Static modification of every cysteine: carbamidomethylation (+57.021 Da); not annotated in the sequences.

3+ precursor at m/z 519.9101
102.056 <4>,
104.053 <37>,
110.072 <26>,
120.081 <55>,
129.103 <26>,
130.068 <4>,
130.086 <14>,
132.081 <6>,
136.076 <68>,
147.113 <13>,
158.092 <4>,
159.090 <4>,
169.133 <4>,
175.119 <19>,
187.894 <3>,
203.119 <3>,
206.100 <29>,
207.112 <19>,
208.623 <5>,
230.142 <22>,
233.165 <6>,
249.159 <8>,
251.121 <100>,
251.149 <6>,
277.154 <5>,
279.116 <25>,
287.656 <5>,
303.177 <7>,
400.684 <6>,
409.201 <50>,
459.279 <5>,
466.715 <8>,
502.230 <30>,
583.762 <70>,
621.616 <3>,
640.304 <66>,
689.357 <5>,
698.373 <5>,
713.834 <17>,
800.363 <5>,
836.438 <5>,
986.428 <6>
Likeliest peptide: MFLYADNEDRAGR
Estimated probability: 99%
Modifications: none | Chemical formula: C66H100N20O22S | Monoisotopic mass: 1556.7042 Da | Error: +2.8 ppm | Taxon: Homo sapiens | Precursor neutral mass: 1556.708 Da
Peak labels: {"102.06": "immonium E", "104.05": "immonium M", "120.08": "immonium F", "136.08": "immonium Y", "158.09": "y(1)-NH3", "175.12": "y(1)", "230.14": "y(4)++", "249.16": "internal-LY-CO", "251.12": "a(2)", "277.15": "internal-LY", "279.12": "b(2)", "287.66": "y(5)++", "303.18": "y(3)", "400.68": "y(7)-NH3++", "409.20": "y(7)++", "459.28": "y(4)", "466.72": "y(8)++", "502.23": "y(9)++", "583.76": "y(10)++", "640.30": "y(11)++", "713.83": "y(12)++", "800.36": "y(7)-NH3", "986.43": "y(9)-NH3"}

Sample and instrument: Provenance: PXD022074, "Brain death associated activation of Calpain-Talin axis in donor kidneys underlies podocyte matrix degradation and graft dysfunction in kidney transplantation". organism=Homo sapiens. Conditions of this sample: run type: fraction series; material: kidney cortex biopsy, pooled; fraction: gel slice 16. Cleavage enzyme: trypsin. Instrument of acquisition: Q Exactive HF.